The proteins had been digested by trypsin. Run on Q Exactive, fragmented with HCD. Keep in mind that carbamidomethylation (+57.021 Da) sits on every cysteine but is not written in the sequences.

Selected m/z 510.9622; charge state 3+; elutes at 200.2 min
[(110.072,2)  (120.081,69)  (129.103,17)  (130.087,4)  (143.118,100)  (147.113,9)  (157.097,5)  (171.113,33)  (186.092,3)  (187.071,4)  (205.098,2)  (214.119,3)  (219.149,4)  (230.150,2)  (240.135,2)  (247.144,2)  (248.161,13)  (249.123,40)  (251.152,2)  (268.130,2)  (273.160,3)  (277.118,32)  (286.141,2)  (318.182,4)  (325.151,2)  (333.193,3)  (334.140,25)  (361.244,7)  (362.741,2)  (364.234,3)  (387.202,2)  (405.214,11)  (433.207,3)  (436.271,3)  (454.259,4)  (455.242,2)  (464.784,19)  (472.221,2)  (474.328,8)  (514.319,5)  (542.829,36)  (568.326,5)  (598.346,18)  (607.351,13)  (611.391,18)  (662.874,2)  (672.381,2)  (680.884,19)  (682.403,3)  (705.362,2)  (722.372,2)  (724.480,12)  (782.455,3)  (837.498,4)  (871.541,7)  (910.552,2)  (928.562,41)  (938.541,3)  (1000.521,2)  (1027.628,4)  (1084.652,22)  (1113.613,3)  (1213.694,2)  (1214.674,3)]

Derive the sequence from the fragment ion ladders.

Neutral precursor mass: 1529.865 Da, from m/z 510.9622 at charge 3+.

For the y series, read from the C-terminus and start from water plus a proton (19.018):
y1 147.113: +128.095 = K
y2 248.161: +101.048 = T
y3 361.244: +113.083 = L/I
y4 474.328: +113.084 = L/I
y5 611.391: +137.063 = H
y7 871.541: +260.150 = a mass that would fit F + L/I
y8 928.562: +57.021 = G
y9 1027.628: +99.066 = V
y10 1084.652: +57.024 = G
y11 1213.694: +129.042 = E
End of the y ladder to MH+: 317.18 = a gap, not read here

b ladder, read from the N-terminal end, beginning with a proton (1.007):
b2 171.113: +170.106 = a mass that would fit A + V, or G + L/I
b3 318.182: +147.069 = F

Putting the steps together: [gap 170.106]FEGVG[gap 260.150]HLLTK. This is not a full sequence. L stands for leucine or isoleucine, which have the same mass.

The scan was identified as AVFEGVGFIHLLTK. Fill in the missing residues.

AV accounts for the 170.106 gap (calc. 170.106).
FI accounts for the 260.150 gap (calc. 260.152).
Its calculated mass is 1529.861 Da, and the precursor gives 1529.865.

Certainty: secure
Ion assignments: 110.072: imm. H; 120.081: imm. F; 129.103: y1-H2O; 130.087: y1-NH3; 143.118: a2; 147.113: y1; 157.097: int(GV); 171.113: b2; 187.071: int(EG); 205.098: int(GF); 214.119: int(GVG); 219.149: int(VF-CO); 230.150: y2-H2O; 247.144: int(VF); 248.161: y2; 249.123: int(FE-CO); 251.152: int(IH); 268.130: int(EGV-H2O); 277.118: int(FE); 286.141: int(EGV); 318.182: b3; 334.140: int(FEG); 361.244: y3; 362.741: y6++; 364.234: int(IHL); 433.207: int(VFEG); 436.271: y7++; 454.259: y12+++; 455.242: int(GFIH); 464.784: y8++; 474.328: y4; 514.319: y9++; 542.829: y10++; 598.346: y11-H2O++; 607.351: y11++; 611.391: y5; 680.884: y12++; 871.541: y7; 910.552: y8-H2O; 928.562: y8; 1027.628: y9; 1084.652: y10; 1213.694: y11